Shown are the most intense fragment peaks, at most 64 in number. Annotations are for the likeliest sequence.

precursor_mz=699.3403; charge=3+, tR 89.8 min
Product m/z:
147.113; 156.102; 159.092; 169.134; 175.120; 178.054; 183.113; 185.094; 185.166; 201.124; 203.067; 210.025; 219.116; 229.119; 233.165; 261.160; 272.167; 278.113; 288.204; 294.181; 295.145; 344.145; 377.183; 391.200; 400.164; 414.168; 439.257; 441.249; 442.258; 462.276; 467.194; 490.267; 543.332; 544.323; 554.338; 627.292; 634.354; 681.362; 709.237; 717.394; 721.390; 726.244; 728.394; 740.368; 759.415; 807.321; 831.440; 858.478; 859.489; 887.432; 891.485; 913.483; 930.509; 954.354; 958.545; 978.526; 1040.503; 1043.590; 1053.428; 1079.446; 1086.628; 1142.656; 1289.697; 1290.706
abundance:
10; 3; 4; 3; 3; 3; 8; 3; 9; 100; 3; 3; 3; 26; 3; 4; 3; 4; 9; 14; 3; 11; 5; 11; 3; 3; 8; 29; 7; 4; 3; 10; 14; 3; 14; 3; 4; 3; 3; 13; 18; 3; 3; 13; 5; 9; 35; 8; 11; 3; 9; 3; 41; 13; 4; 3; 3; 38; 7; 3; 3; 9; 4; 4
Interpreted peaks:
201.124,a2
930.509,y7
1043.590,y8
831.440,y6
441.249,y3
229.119,b2
554.338,y4
294.181,y2
954.354,b8
717.394,y5
391.200,int NYI
344.145,b3
490.267,int LVNY
147.113,y1
1142.656,y9
807.321,b7
1053.428,b9
377.183,int VNY
278.113,int NY
1290.706,y10 13C
1289.697,y10
261.160,int IF
233.165,int IF-CO
913.483,y7-NH3
203.067,int DS
295.145,int FF
Call: DLDSQTM(ox)M(ox)VLVNYIFFK
Confidence in the match: secure
Competing matches: none close
Modifications: oxidation on M7 and oxidation on M8
Chemical formula: C95H146N20O29S2
Bond coverage: 12 of 16
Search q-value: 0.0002
Source protein: Alpha-1-antichymotrypsin (SERPINA3, P01011)
Position in protein: 198-214
Protein's organism: Homo sapiens

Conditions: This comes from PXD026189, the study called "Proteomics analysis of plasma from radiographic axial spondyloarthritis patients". The sample was obtained from Homo sapiens. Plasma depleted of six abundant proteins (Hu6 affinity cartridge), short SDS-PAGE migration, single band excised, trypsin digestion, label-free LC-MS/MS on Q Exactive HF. Conditions of this sample: material: depleted plasma; treatment: adalimumab; clinical group: axial spondyloarthritis, non-responder. Proteins were cut into peptides with trypsin. Mass spectrometer used: Q Exactive HF.